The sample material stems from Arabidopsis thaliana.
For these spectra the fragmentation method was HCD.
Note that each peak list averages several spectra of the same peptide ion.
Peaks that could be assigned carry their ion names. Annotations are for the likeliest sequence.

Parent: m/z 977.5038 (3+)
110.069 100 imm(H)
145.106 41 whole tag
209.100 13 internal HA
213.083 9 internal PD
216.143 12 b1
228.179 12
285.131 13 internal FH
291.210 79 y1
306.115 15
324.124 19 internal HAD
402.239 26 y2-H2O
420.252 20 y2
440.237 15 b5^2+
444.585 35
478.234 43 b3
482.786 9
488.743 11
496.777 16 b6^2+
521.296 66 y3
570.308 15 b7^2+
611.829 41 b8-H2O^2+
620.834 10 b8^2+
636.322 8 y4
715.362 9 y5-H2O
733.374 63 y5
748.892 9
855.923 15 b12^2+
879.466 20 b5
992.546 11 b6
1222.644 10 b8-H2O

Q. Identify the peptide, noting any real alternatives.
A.
* [+144.1021]-AFDEK[+144.1021]LFTFHADIC[+57.0215]TLPDTEK[+144.1021]: 99%

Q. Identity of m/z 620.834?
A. The ion b8^2+ accounts for m/z 620.834: the first 8 residues (AFDEKLFT), charge 2+.

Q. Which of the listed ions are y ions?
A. y1, y2, y3, y4 and y5.

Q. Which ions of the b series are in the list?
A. b1, b3, b5, b6, b7, b8 and b12.